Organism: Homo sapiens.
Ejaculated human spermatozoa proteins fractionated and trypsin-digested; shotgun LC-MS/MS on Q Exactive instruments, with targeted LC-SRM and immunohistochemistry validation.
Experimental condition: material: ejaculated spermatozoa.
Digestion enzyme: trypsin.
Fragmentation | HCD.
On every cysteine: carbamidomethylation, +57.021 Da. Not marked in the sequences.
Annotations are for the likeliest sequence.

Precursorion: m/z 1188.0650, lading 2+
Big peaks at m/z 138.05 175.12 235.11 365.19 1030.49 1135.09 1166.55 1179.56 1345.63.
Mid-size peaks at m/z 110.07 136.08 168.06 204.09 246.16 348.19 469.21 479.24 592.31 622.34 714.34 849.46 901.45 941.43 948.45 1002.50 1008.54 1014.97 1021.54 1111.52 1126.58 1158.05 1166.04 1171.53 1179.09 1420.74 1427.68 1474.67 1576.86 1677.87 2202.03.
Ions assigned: 175.12 y1 +R | 246.16 y2 +A | 622.34 y5 +QFT | 948.45 y7 +YY | 1111.52 y8 +Y | 1345.63 y10 +PH | 1474.67 y11 +E | 235.11 b2 +YA | 348.19 b3 +I | 901.45 b7 | 1030.49 b8 +E | 1427.68 b11 +PHY | 714.34 b11++ | 941.43 b14++ +YYQ | 1014.97 b15++ +F | 1002.50 a8 | 1179.56 parent-NH3++ | 110.07 imm H | 136.08 imm Y
Call: YAIYAYREPHYYYQFTAR (0.99)
PTMs: none | Formula: C115H151N27O29 | Theoretical neutral mass: 2374.1171 Da | Matched intensity: 58% | Protein match: Zona pellucida-binding protein 1 (ZPBP, Q9BS86) | Residues: 159-176 | Species: Homo sapiens | Neutral mass: 2374.115 Da | Order not shown by the fragments: Y1-A2, Y4-R7, P9-H10